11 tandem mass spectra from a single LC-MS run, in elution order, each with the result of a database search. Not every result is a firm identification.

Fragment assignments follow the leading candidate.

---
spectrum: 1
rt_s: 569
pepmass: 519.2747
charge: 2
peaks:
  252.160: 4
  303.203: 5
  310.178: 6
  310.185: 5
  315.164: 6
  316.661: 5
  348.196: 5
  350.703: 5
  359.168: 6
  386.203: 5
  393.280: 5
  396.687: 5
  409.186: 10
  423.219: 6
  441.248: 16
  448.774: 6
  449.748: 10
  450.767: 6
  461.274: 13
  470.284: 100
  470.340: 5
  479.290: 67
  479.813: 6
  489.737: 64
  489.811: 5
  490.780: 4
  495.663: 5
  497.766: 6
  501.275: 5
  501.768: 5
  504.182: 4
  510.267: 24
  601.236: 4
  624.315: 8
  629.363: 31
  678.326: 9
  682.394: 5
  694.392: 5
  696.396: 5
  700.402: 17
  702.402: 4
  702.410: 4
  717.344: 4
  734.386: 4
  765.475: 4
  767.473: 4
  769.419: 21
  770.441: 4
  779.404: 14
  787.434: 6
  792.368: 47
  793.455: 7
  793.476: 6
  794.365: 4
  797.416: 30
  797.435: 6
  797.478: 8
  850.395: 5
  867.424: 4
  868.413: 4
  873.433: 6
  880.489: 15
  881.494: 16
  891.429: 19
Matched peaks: 461.274 y4, 678.326 b6, 792.368 b7, 891.429 b8, 501.275 y5-NH3, 873.433 b8-H2O, 510.267 parent-H2O 2+
Proposed peptide: FVLC[Carbamidomethyl]GTNVK (30%); or none of these (70%)
Observed mass: 1036.535 Da

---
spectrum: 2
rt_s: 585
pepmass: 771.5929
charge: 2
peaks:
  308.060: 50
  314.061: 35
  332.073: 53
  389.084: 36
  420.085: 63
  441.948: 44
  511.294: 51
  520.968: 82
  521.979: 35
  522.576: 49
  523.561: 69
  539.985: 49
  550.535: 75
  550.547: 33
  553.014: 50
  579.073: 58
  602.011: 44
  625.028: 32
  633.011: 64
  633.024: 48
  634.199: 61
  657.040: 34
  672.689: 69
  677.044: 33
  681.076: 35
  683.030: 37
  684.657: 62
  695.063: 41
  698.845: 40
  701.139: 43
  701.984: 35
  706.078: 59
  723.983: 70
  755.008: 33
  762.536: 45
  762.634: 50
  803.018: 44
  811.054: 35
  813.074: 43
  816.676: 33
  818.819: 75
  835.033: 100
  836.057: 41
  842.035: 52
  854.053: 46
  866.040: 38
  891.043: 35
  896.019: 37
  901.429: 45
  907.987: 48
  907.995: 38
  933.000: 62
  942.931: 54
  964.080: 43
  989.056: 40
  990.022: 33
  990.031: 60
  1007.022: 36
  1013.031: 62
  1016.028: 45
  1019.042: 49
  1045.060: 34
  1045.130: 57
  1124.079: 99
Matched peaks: nothing assigned
Proposed peptide: no confident match
Observed mass: 1541.171 Da

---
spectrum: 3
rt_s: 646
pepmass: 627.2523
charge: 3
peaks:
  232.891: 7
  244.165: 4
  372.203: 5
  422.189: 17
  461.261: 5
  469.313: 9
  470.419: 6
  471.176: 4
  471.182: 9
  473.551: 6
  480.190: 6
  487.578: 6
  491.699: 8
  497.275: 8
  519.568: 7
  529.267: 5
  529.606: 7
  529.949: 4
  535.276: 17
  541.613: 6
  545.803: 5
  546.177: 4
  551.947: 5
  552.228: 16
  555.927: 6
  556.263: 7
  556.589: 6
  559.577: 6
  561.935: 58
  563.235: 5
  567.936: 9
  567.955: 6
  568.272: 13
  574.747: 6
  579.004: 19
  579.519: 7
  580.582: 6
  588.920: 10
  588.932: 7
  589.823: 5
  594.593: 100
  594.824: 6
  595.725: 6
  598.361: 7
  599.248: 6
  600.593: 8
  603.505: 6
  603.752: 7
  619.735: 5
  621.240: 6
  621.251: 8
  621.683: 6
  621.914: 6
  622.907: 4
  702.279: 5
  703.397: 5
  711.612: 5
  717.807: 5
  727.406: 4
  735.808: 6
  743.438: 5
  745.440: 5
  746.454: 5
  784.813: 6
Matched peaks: nothing assigned
Proposed peptide: unknown
Observed mass: 1878.735 Da

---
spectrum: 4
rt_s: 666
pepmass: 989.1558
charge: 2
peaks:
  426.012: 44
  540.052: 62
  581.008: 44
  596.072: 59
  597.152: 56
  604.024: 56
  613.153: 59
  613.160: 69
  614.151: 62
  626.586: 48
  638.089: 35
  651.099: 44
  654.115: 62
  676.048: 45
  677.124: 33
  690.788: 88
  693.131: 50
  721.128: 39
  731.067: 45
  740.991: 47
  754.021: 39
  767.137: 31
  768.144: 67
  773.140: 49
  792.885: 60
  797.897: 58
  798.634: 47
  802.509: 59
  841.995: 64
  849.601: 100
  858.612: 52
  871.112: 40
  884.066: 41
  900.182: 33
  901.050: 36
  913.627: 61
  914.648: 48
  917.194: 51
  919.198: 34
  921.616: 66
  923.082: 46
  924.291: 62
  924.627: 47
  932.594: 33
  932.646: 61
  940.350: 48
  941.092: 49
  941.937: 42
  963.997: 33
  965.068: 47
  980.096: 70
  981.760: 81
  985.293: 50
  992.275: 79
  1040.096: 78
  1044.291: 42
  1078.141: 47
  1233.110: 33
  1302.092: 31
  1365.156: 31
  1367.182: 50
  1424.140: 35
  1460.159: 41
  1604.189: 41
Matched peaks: nothing assigned
Proposed peptide: unassigned
Observed mass: 1976.297 Da

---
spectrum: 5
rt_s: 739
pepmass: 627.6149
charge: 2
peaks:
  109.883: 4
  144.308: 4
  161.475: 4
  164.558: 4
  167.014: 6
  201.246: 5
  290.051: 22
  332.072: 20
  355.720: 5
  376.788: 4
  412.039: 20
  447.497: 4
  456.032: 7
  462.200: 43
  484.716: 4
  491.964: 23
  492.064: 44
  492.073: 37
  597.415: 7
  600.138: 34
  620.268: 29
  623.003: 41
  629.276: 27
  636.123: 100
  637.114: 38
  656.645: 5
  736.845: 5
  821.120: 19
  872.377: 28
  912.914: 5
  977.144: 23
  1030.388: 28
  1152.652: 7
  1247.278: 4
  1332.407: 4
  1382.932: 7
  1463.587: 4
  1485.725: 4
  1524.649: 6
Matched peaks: nothing assigned
Proposed peptide: unidentified
Observed mass: 1253.215 Da

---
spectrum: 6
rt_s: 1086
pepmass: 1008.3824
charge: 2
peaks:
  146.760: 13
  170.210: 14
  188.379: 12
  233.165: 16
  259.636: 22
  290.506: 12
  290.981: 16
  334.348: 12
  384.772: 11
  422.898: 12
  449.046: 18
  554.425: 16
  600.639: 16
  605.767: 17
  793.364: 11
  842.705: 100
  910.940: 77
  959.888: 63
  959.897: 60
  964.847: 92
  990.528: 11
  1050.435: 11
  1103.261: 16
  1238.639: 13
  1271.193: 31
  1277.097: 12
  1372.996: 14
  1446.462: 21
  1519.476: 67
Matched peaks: nothing assigned
Proposed peptide: unknown
Observed mass: 2014.750 Da

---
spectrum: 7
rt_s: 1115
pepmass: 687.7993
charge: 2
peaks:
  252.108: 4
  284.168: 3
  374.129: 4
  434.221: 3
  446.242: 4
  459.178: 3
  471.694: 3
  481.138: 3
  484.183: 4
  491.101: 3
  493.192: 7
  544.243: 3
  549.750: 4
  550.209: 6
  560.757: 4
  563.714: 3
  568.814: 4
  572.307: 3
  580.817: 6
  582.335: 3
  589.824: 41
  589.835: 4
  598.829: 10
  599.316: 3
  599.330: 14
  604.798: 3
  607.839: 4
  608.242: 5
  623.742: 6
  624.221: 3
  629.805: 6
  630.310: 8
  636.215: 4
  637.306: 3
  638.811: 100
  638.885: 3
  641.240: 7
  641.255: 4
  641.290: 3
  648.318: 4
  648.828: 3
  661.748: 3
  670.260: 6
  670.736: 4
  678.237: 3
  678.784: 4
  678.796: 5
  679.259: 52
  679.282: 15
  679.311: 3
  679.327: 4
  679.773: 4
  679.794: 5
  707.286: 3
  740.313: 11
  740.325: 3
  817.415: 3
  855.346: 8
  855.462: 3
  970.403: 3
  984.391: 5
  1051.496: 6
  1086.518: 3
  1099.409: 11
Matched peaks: nothing assigned
Proposed peptide: unassigned
Observed mass: 1373.584 Da

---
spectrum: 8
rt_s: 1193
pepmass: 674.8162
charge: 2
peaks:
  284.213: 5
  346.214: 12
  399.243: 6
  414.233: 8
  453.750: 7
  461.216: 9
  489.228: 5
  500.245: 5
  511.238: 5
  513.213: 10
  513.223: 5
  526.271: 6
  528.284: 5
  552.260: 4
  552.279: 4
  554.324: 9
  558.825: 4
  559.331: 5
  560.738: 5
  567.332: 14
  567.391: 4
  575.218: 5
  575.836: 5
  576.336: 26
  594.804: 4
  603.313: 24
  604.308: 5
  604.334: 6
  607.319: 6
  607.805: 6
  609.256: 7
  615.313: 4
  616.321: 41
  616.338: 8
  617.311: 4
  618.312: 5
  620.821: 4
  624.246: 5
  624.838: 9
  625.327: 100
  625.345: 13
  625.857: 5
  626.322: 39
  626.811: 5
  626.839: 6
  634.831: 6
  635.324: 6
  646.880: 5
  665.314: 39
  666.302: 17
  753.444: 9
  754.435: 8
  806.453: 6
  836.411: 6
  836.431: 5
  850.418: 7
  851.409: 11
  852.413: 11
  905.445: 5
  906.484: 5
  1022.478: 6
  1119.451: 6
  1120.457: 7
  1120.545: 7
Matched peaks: nothing assigned
Proposed peptide: unassigned
Observed mass: 1347.618 Da

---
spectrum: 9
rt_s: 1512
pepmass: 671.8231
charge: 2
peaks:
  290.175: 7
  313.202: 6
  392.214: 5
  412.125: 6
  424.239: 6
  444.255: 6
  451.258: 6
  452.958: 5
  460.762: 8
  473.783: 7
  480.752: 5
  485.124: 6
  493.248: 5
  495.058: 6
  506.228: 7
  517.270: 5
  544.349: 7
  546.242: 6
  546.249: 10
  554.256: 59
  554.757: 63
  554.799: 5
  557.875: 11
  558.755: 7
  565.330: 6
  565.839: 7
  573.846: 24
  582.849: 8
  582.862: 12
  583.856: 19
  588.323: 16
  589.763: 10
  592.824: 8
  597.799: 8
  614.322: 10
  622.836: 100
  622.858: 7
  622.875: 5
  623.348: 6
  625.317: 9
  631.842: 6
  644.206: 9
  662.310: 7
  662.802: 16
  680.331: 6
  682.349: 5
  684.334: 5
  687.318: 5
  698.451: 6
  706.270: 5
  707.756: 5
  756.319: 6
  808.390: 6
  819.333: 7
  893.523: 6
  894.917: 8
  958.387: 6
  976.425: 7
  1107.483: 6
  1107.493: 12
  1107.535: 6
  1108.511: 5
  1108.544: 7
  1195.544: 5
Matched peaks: 588.323 y9 2+, 958.387 b7, 622.836 parent-H3PO4 2+
Proposed peptide: S[Phospho]RSRT[Phospho]PLLPR (20%); or S[Phospho]RS[Phospho]RTPLLPR (10%); or none of these (70%)
These differ only in where the modification sits.
Observed mass: 1341.632 Da

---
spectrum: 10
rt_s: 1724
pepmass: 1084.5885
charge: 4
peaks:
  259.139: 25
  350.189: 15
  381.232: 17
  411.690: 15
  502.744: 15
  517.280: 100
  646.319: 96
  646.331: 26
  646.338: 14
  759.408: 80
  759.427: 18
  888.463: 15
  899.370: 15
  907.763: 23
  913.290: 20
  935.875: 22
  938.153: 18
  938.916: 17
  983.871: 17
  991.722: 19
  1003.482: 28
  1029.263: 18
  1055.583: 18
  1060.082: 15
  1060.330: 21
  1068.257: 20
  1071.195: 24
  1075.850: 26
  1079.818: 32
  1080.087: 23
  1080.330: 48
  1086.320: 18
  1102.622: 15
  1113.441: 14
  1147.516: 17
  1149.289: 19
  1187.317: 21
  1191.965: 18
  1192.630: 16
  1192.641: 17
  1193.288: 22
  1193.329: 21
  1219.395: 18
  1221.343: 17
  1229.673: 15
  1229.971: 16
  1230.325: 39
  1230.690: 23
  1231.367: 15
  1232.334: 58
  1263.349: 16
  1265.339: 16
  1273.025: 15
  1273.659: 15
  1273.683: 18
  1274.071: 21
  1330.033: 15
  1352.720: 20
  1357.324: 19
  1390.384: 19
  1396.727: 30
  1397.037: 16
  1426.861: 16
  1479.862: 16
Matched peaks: nothing assigned
Proposed peptide: unknown
Observed mass: 4334.325 Da

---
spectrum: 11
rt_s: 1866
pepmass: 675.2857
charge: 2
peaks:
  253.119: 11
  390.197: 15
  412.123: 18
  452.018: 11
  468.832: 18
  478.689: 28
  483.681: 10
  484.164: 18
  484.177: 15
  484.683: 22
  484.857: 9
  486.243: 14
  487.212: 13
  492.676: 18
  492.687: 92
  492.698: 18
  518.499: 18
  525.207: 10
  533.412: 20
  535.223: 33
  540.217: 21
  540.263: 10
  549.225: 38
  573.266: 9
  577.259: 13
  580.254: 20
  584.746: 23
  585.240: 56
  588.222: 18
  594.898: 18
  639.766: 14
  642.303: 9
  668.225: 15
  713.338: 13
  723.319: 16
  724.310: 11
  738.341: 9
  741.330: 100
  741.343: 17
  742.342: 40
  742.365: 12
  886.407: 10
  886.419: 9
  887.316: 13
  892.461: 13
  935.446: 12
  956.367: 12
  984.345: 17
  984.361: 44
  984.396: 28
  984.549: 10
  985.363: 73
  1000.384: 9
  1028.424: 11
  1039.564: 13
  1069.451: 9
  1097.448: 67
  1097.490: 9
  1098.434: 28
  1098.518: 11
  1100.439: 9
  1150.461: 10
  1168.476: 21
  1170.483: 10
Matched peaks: nothing assigned
Proposed peptide: unknown
Observed mass: 1348.557 Da

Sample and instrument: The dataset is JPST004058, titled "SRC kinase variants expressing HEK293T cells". organism=Homo sapiens. Sample details: strain: HEK293T; material: cell lysate; extract: TiO2 phosphopeptide enrichment. For digestion, trypsin was used.